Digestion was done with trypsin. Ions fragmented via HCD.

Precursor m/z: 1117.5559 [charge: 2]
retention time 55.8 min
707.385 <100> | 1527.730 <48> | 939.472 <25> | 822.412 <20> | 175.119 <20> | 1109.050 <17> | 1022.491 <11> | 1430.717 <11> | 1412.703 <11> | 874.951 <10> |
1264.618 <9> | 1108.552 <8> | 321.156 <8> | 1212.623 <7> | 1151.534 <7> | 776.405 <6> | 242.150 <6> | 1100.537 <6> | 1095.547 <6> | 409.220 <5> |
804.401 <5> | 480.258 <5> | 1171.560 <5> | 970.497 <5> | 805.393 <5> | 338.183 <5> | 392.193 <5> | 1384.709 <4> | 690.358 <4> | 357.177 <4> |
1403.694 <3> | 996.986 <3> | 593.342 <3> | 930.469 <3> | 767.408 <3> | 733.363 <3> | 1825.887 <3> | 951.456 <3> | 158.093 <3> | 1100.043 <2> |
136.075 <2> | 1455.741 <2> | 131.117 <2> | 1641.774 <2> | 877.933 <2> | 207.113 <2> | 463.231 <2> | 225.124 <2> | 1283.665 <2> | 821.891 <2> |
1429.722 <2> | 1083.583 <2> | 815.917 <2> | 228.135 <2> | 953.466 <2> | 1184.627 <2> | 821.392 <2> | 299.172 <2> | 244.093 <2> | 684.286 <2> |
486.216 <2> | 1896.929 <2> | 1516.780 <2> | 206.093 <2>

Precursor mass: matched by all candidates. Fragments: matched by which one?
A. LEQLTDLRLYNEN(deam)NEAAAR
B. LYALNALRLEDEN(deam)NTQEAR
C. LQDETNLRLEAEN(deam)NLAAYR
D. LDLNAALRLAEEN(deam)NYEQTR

Option C. Ion types: b and y; matched: 1 for A, 4 for B, 29 for C and 1 for D.

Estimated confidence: 99%
Matched peaks: 136.075 imm. Y; 158.093 y1-NH3; 175.119 y1; 225.124 b2-NH3; 228.135 NL internal; 242.150 b2; 244.093 QD internal; 299.172 NLA internal; 321.156 y2-NH3; 338.183 y2; 357.177 b3; 392.193 y3-NH3; 409.220 y3; 463.231 y4-NH3; 480.258 y4; 486.216 b4; 593.342 y5; 684.286 b6-NH3; 690.358 y6-NH3; 707.385 y6; 767.408 y13++; 815.917 y14-NH3++; 821.392 b14++; 821.891 b14++ isotope; 822.412 y7; 874.951 y15++; 877.933 b15++; 930.469 y16-H2O++; 939.472 y16++; 951.456 y8; 953.466 b8-NH3; 970.497 b8; 996.986 y17++; 1022.491 y9; 1083.583 b9; 1108.552 p-H2O++; 1109.050 p-NH3++; 1151.534 y10; 1184.627 a10; 1212.623 b10; 1264.618 y11; 1283.665 b11; 1384.709 a12; 1403.694 y12-NH3; 1412.703 b12; 1516.780 y13-NH3; 1527.730 b13; 1641.774 b14; 1825.887 b16; 1896.929 b17